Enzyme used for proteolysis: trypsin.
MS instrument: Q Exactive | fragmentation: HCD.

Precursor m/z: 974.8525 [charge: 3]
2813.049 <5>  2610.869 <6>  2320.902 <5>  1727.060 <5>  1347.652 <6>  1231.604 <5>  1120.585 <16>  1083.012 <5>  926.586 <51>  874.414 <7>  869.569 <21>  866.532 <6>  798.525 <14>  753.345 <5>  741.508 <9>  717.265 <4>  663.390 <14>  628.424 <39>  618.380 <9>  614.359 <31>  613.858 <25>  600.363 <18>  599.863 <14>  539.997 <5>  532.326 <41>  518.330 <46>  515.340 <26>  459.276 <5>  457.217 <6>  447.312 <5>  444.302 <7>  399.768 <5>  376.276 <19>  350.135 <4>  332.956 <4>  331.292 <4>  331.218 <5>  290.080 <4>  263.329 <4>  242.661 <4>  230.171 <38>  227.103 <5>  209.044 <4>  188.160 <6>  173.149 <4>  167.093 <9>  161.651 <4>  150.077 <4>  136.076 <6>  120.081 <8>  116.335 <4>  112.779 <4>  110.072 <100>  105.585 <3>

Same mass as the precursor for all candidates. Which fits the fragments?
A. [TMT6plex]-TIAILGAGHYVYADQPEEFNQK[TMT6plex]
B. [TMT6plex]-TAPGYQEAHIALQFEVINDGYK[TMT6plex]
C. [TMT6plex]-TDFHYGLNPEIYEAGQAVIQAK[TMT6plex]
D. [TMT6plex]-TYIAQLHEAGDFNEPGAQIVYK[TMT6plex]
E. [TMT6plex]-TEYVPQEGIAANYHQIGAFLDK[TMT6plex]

Answer: A

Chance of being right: 99%
Peaks accounted for:
- 110.072: immonium H
- 120.081: immonium F
- 136.076: immonium Y
- 227.103: int PE
- 230.171: whole tag
- 331.218: b1
- 350.135: int YAD
- 376.276: y1
- 444.302: b2
- 457.217: int GHYV
- 515.340: b3
- 532.326: b9^2
- 600.363: y3-H2O
- 613.858: b10^2
- 614.359: b10^2+i
- 618.380: y3
- 628.424: b4
- 663.390: b11^2
- 741.508: b5
- 798.525: b6
- 869.569: b7
- 926.586: b8
- 1083.012: y17-NH3^2
- 1120.585: y7